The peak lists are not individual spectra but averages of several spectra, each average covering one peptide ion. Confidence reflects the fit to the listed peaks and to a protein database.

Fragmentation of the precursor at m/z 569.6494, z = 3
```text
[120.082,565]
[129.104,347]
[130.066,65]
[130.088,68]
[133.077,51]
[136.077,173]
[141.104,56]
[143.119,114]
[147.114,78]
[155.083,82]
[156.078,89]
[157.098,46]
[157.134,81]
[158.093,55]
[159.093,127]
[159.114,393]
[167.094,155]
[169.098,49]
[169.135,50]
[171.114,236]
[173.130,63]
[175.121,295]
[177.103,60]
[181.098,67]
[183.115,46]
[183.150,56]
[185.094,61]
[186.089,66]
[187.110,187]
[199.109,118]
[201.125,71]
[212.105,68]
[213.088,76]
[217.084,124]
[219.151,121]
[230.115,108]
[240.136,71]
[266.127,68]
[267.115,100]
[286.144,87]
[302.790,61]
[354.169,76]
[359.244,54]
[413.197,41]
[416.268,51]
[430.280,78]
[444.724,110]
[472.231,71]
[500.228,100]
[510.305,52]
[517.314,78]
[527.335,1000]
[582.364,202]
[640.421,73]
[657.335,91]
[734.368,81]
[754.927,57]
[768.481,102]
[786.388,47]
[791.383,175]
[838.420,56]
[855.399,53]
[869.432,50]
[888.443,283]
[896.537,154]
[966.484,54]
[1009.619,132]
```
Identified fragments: 120.082 is imm. F; 158.093 is y1-17; 171.114 is a2; 175.121 is y1; 181.098 is b2-18; 199.109 is b2; 240.136 is internal-PAA; 286.144 is b3; 359.244 is y3; 413.197 is internal-FAH(cam); 430.280 is y4; 500.228 is internal-SFAH(cam); 510.305 is y5-17; 527.335 is y5; 640.421 is y6; 754.927 is y13^2; 768.481 is y7; 896.537 is y8; 1009.619 is y9
Peptide call: TPSFAH(cam)LQQIPAAIR
Estimated probability: 0.95
Also possible: none
Mods: carbamidomethylation on H6; Elemental formula: C77H123N23O21; Calculated mass: 1705.9264 Da; Backbone bonds with an ion: 10 of 14; Protein: NADH-quinone oxidoreductase subunit C/D (nuoC, P33599); Protein positions: 559-573

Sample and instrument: Sampled organism(s): Escherichia coli. Method used for fragmentation: HCD.